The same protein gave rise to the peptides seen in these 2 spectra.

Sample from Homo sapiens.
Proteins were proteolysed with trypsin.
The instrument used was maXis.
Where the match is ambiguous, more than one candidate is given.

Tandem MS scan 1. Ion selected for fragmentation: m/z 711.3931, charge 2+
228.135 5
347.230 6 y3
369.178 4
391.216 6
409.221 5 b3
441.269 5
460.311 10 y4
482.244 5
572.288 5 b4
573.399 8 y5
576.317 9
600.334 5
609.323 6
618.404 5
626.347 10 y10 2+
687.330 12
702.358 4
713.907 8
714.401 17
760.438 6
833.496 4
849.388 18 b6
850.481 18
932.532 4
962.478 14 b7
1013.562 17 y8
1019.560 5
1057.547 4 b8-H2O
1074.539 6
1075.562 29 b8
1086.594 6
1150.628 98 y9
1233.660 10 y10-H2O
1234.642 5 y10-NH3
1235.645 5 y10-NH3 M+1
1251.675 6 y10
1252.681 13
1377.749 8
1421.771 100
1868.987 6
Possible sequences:
* [+57.0215]-ITHYNYLILSK, highly likely

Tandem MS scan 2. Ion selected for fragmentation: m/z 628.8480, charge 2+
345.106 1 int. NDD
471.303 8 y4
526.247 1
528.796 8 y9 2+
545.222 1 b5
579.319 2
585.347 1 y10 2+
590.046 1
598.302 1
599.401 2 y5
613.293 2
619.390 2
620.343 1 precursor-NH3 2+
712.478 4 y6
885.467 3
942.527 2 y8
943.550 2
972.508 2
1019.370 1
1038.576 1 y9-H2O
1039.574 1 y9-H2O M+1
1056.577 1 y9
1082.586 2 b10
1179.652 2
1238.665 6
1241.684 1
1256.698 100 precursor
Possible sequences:
* SLNDDLKPAKR, highly likely

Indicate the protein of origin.
Complement C5 (C5, P01031).